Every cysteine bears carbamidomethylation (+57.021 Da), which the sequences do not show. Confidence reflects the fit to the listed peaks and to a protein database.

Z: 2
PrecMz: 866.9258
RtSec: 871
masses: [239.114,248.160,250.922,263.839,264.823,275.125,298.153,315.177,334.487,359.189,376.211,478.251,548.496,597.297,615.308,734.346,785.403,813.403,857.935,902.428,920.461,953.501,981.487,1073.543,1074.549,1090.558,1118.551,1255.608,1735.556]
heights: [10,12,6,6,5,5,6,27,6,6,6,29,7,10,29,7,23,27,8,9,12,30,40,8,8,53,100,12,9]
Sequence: TGRPLCGAPAHHTETK
Conf.: 90%
Theoretical neutral mass: 1731.8475 Da | Mass error: -6.0 ppm | Bonds covered: 6 of 15 | Observed mass: 1731.837 Da
Fragment matches: y2 (248.160), y4 (478.251), y5 (615.308), y8 (920.461), b3 (315.177), b8 (813.403), b10 (981.487), b11 (1118.551), b12 (1255.608), y3-H2O (359.189), y5-H2O (597.297), b3-NH3 (298.153), a8 (785.403), a10 (953.501), a11 (1090.558), internal-HT (239.114), internal-HH (275.125)

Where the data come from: Taxonomy: Leishmania mexicana MHOM/GT/2001/U1103. Conditions of this sample: strain: MHOM/GT/2001/U1103 Cas9 T7; material: flagellar skeletons (axonemes) of promastigotes; genotype: parental (Cas9 T7); extract: detergent- and salt-insoluble flagellar skeleton fraction. The digesting enzyme was trypsin. For these measurements the instrument was Q Exactive and fragmentation was done by HCD.